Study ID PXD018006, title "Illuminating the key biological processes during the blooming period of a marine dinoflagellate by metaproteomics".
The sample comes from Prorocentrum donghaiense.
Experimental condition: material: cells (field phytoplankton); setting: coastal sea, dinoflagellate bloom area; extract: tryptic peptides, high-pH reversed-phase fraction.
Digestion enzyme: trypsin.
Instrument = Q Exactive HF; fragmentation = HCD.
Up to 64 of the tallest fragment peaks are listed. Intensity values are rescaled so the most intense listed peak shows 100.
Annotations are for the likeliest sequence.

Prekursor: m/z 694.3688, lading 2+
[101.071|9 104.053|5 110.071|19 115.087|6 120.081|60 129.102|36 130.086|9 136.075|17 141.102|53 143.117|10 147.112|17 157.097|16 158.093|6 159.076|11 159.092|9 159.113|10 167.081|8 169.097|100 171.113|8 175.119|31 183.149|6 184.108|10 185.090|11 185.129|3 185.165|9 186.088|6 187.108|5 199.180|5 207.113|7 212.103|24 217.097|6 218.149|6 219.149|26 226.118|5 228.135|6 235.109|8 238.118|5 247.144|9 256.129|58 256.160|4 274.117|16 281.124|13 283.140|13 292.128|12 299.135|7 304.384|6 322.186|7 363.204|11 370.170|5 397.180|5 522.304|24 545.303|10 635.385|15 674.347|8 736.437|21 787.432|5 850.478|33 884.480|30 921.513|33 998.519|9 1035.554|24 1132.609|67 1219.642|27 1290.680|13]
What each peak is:
ion	m/z
y1+	175.119
y2+	322.186
y4+	522.304
y5+	635.385
y6+	736.437
y7+	850.478
y8+	921.513
y9+	1035.554
y10+	1132.609
y11+	1219.642
y12+	1290.680
b2+	169.097
b3+	256.129
y1-NH3+	158.093
b3-H2O+	238.118
a2+	141.102
a3+	228.135
internal SP-CO	157.097
internal AS	159.076
internal SP-H2O	167.081
internal PN-CO	184.108
internal SP	185.090
internal NA	186.088
internal PN	212.103
internal SPN-H2O	281.124
internal PNA	283.140
internal SPN	299.135
internal ASPN	370.170
internal PNAN	397.180
imm. F	120.081
Leading candidate: PASPNANTISLFR (confidence 0.99)
Molecular formula: C61H98N18O19; Precursor error: -1.8 ppm; Source protein: SPRY domain-containing protein (PCOR1329_LOCUS17746, A0ABN9RC63); Precursor neutral mass: 1386.723 Da